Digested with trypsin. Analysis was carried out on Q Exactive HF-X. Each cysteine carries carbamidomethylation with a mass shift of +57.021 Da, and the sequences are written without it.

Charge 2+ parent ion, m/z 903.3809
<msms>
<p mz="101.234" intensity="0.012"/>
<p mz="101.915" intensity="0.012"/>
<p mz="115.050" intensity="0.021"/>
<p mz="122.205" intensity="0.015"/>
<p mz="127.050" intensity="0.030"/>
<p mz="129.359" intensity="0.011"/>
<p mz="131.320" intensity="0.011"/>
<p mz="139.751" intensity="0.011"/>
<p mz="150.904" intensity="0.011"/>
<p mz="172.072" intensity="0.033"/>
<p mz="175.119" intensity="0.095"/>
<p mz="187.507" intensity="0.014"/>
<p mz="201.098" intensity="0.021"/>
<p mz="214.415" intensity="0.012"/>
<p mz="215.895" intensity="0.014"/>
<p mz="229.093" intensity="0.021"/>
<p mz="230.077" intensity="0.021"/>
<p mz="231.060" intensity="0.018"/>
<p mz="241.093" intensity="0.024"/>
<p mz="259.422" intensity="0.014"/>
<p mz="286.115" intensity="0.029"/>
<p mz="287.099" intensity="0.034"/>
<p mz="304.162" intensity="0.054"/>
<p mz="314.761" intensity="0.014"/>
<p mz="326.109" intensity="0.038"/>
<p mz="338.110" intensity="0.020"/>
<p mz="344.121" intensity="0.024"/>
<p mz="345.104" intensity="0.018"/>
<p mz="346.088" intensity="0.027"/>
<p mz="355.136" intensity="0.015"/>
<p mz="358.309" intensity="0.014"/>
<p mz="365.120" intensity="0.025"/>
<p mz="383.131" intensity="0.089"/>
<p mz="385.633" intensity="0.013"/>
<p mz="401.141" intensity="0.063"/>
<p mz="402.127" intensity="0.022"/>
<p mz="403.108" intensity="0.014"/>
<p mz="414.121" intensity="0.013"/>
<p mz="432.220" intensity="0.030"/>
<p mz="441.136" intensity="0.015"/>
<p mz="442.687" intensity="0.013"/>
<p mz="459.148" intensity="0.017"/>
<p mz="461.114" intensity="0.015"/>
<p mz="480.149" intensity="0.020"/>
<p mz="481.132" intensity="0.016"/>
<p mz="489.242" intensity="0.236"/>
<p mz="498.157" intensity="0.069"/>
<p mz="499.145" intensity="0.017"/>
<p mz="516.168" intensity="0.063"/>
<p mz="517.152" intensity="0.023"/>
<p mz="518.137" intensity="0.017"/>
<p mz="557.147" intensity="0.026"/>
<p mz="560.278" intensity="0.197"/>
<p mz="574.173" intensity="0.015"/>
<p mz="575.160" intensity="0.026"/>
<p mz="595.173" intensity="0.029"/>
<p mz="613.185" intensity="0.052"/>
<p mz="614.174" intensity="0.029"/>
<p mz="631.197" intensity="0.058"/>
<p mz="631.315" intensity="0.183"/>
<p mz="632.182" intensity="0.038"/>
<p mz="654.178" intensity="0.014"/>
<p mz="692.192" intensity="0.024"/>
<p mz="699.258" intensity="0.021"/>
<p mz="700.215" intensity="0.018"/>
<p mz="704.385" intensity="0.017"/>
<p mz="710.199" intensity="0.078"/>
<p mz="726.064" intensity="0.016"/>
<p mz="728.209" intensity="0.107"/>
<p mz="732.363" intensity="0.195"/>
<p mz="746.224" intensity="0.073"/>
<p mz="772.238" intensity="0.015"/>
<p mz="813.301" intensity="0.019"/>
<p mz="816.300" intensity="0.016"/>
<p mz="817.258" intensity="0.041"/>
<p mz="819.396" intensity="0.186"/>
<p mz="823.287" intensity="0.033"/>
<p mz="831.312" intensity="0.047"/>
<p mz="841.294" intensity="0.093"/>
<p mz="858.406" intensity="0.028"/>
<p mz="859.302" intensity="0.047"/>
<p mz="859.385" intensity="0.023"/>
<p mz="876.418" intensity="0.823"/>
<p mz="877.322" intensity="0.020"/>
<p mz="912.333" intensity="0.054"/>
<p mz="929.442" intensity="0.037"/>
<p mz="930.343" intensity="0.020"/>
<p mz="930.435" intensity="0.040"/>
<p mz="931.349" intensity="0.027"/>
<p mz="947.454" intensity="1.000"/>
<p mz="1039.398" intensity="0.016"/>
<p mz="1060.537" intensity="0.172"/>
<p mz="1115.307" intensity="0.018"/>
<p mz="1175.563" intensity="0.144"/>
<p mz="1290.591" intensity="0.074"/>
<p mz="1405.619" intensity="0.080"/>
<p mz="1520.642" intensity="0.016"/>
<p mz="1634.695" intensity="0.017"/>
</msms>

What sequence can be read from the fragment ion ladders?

A precursor at m/z 903.3809 with charge 2+ means a neutral mass of 1804.747 Da.

y ladder, starting at 19.018 for water plus a proton, read from the C-terminus:
y1 175.119: +156.101 = R
y2 304.162: +129.043 = E
y3 432.220: +128.058 = Q
y4 489.242: +57.022 = G
y5 560.278: +71.036 = A
y6 631.315: +71.037 = A
y7 732.363: +101.048 = T
y8 819.396: +87.033 = S
y9 876.418: +57.022 = G
y10 947.454: +71.036 = A
y11 1060.537: +113.083 = L/I
y12 1175.563: +115.026 = D
y13 1290.591: +115.028 = D
y14 1405.619: +115.028 = D
y15 1520.642: +115.023 = D
y ion 1634.695: +114.053 = possibly N, or G + G
MH+ - last y ion: 171.06 = a gap consistent with G + N

Beginning at a proton (1.007), read the b ions from the N-terminus:
b ion 115.050: +114.043 = possibly N, or G + G
b ion 172.072: +57.022 = G
b ion 229.093: +57.021 = G
b ion 286.115: +57.022 = G
b ion 401.141: +115.026 = D
b ion 516.168: +115.027 = D
b ion 631.197: +115.029 = D
b ion 746.224: +115.027 = D
b ion 859.302: +113.078 = L/I
b ion 930.343: +71.041 = A

Putting the steps together: {114.043}GGGDDDDLAGSTAAGQER. This is not a full sequence. Read L as L or I.

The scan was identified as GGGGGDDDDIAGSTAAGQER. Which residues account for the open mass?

- GG: calculated 114.043, observed 114.043
Calculated mass 1804.746 Da; observed 1804.747 Da.

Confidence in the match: almost certain
Labelled peaks: 947.45 (y10); 876.42 (y9); 489.24 (y4); 560.28 (y5); 732.36 (y7); 819.40 (y8); 631.32 (y6); 1060.54 (y11); 1175.56 (y12); 728.21 (b9-H2O); 175.12 (y1); 841.29 (b10-H2O); 383.13 (b6-H2O); 1405.62 (y14); 1290.59 (y13); 746.22 (b9); 498.16 (b7-H2O); 401.14 (b6); 516.17 (b7); 631.20 (b8); 304.16 (y2); 912.33 (b11-H2O); 613.19 (b8-H2O); 831.31 (a10); 859.30 (b10); 930.44 (y10-NH3); 929.44 (y10-H2O); 287.10 (int GGGD); 172.07 (b3); 432.22 (y3); 286.12 (b5); 858.41 (y9-H2O); 346.09 (int DDD); 859.39 (y9-NH3); 229.09 (b4); 230.08 (int GGD); 115.05 (b2); 201.10 (a4); 930.34 (b11); 231.06 (int DD); 345.10 (int GGDD); 1634.70 (y17); 1520.64 (y15); 461.11 (int DDDD); 403.11 (int GDDD)